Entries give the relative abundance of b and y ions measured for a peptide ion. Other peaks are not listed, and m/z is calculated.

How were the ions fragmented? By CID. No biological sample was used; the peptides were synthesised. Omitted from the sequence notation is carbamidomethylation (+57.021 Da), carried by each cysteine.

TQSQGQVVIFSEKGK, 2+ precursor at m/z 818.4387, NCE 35
(230.114,16) b2
(317.146,63) b3
(332.229,95) y3
(445.204,48) b4
(461.272,127) y4
(502.226,63) b5
(503.800,32) y9^2
(548.304,380) y5
(567.830,48) y10^2
(596.340,95) y11^2
(630.284,79) b6
(660.370,79) y12^2
(695.372,951) y6
(703.886,856) y13^2
(729.353,174) b7
(745.386,111) b14^2
(767.915,174) y14^2
(808.456,999) y7
(828.421,63) b8
(907.525,698) y8
(941.505,159) b9
(1006.593,428) y9
(1088.573,95) b10
(1134.652,143) y10
(1175.605,32) b11
(1191.673,555) y11
(1304.648,32) b12
(1319.732,127) y12
(1406.764,380) y13
(1432.743,32) b13
(1489.765,48) b14

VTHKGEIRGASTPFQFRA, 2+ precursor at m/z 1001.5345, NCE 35
(338.182,69) b3
(466.277,69) b4
(521.283,69) y4
(523.299,34) b5
(652.341,276) b6
(675.867,448) y12^2
(765.404,448) y6
(768.900,103) y14^2
(805.426,103) b15^2
(832.947,172) y15^2
(866.452,172) y7
(878.960,103) b16^2
(901.476,344) y16^2
(921.526,413) b8
(952.000,138) y17^2
(953.484,310) y8
(957.011,999) b17^2
(978.548,138) b9
(1024.521,103) y9
(1049.585,103) b10
(1081.542,792) y10
(1136.617,69) b11
(1237.644,172) y11
(1334.718,69) b13
(1350.728,276) y12
(1481.786,103) b14
(1609.844,69) b15
(1756.913,34) b16

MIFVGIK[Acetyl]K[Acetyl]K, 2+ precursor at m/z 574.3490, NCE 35
(245.132,190) b2
(317.218,50) y2
(392.200,310) b3
(452.287,470) y7^2
(487.324,240) y3
(491.269,280) b4
(508.829,30) y8^2
(548.290,100) b5
(600.408,150) y4
(657.429,999) y5
(661.374,160) b6
(756.498,320) y6
(831.480,50) b7
(903.566,659) y7
(1001.585,130) b8
(1016.650,20) y8

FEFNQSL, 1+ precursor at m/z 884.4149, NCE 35
(277.118,60) b2
(347.193,50) y3
(424.187,80) b3
(461.235,100) y4
(538.230,210) b4
(608.304,340) y5
(666.288,999) b5
(737.346,30) y6
(753.320,739) b6

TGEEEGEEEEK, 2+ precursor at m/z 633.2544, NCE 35
(276.155,70) y2
(288.119,160) b3
(360.656,10) y6^2
(405.198,70) y3
(417.162,170) b4
(489.699,20) y8^2
(534.241,300) y4
(546.204,230) b5
(554.220,100) y9^2
(582.731,70) y10^2
(603.226,40) b6
(663.283,110) y5
(720.305,999) y6
(732.268,90) b7
(849.347,649) y7
(861.311,80) b8
(978.390,619) y8
(990.353,110) b9
(1107.432,110) y9
(1119.396,100) b10
(1164.454,60) y10

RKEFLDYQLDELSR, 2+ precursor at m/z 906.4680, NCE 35
(262.151,130) y2
(285.203,100) b2
(375.235,420) y3
(414.246,130) b3
(430.727,60) y7^2
(504.278,410) y4
(512.259,50) y8^2
(561.314,100) b4
(569.772,30) y9^2
(597.319,60) b9^2
(619.305,490) y5
(626.314,50) y10^2
(654.833,50) b10^2
(674.398,280) b5
(719.354,40) b11^2
(732.389,509) y6
(764.370,80) y12^2
(775.896,80) b12^2
(789.425,400) b6
(819.412,60) b13^2
(828.417,50) y13^2
(860.447,679) y7
(952.489,170) b7
(1023.511,779) y8
(1080.547,140) b8
(1138.537,999) y9
(1193.631,180) b9
(1251.622,589) y10
(1308.658,140) b10
(1398.690,430) y11
(1437.701,150) b11
(1527.733,500) y12
(1550.785,90) b12
(1637.817,240) b13

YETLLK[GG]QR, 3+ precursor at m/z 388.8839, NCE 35
(175.119,120) y1
(273.161,440) y3^2
(293.113,410) b2
(303.178,559) y2
(329.703,290) y4^2
(394.161,50) b3
(431.737,80) b6^2
(436.769,999) y6^2
(495.766,20) b7^2
(501.291,80) y7^2
(507.245,160) b4
(545.315,350) y3
(620.329,110) b5
(658.399,160) y4

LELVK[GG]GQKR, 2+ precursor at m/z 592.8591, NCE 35
(175.119,60) y1
(243.134,290) b2
(244.651,20) y4^2
(303.214,40) y2
(356.218,220) b3
(365.720,100) y5^2
(377.727,10) b6^2
(415.254,190) y6^2
(431.272,60) y3
(441.756,50) b7^2
(455.286,120) b4
(471.796,999) y7^2
(488.294,490) y4
(505.803,30) b8^2
(536.317,420) y8^2
(697.424,120) b5
(730.432,430) y5
(754.446,20) b6
(829.500,180) y6
(882.504,40) b7
(942.584,170) y7
(1010.599,70) b8

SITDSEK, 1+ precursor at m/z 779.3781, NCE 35
(276.155,60) y2
(302.171,40) b3
(363.187,609) y3
(417.198,80) b4
(478.214,260) y4
(504.230,60) b5
(579.262,999) y5
(633.273,150) b6
(692.346,30) y6

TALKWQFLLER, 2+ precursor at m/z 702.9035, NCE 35
(286.176,40) b3
(304.162,30) y2
(414.271,40) b4
(417.246,80) y3
(530.330,70) y4
(560.319,330) y8^2
(600.350,140) b5
(616.861,360) y9^2
(652.380,60) y10^2
(677.398,190) y5
(728.409,40) b6
(805.457,360) y6
(875.477,20) b7
(988.561,40) b8
(991.536,999) y7
(1101.646,30) b9
(1119.631,120) y8
(1230.688,30) b10
(1232.715,30) y9

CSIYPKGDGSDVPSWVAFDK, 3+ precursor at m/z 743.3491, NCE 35
(248.070,30) b2
(361.154,100) b3
(375.186,10) b6^2
(409.208,30) y3
(426.716,10) y7^2
(461.210,20) b8^2
(475.243,490) y8^2
(480.245,80) y4
(524.217,210) b4
(524.777,120) y9^2
(579.314,50) y5
(582.290,40) y10^2
(590.751,210) b11^2
(621.270,30) b5
(640.285,350) b12^2
(654.317,20) y12^2
(688.811,30) b13^2
(711.830,30) y13^2
(732.327,40) b14^2
(765.393,60) y6
(804.389,20) y15^2
(825.367,10) b15^2
(852.425,170) y7
(910.420,30) b17^2
(921.413,30) b8
(934.447,250) y17^2
(949.478,999) y8
(978.435,10) b9
(983.954,40) b18^2
(990.989,190) y18^2
(1034.505,30) y19^2
(1041.467,30) b19^2
(1048.546,50) y9
(1065.467,20) b10
(1163.573,30) y10
(1180.494,100) b11
(1279.562,230) b12

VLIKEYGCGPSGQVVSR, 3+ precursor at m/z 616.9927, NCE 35
(213.160,80) b2
(262.151,140) y2
(326.244,40) b3
(361.219,200) y3
(415.230,350) y8^2
(443.741,390) y9^2
(454.339,20) b4
(460.288,220) y4
(482.252,70) b8^2
(510.763,120) b9^2
(523.756,110) y10^2
(552.267,160) y11^2
(559.289,30) b10^2
(583.381,40) b5
(588.346,140) y5
(602.805,100) b11^2
(631.316,30) b12^2
(633.798,50) y12^2
(645.368,240) y6
(695.345,180) b13^2
(698.320,60) y13^2
(732.400,90) y7
(744.879,210) b14^2
(746.445,140) b6
(762.367,210) y14^2
(794.414,220) b15^2
(803.466,80) b7
(818.909,999) y15^2
(829.453,270) y8
(837.930,50) b16^2
(875.451,80) y16^2
(886.474,110) y9
(963.497,230) b8
(1020.518,220) b9
(1261.625,20) b12

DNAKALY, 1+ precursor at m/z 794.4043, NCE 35
(230.077,30) b2
(301.114,90) b3
(429.209,140) b4
(494.297,70) y4
(500.246,400) b5
(565.334,50) y5
(613.330,999) b6
(679.377,130) y6

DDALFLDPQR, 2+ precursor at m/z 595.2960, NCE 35
(175.119,20) y1
(231.061,40) b2
(302.098,280) b3
(303.178,30) y2
(388.208,60) y6^2
(400.230,280) y3
(415.182,360) b4
(444.751,10) y7^2
(480.269,70) y8^2
(515.257,619) y4
(537.783,50) y9^2
(562.251,390) b5
(628.341,599) y5
(675.335,470) b6
(775.410,999) y6
(790.362,180) b7
(888.494,110) y7
(959.531,20) y8
(1015.473,50) b9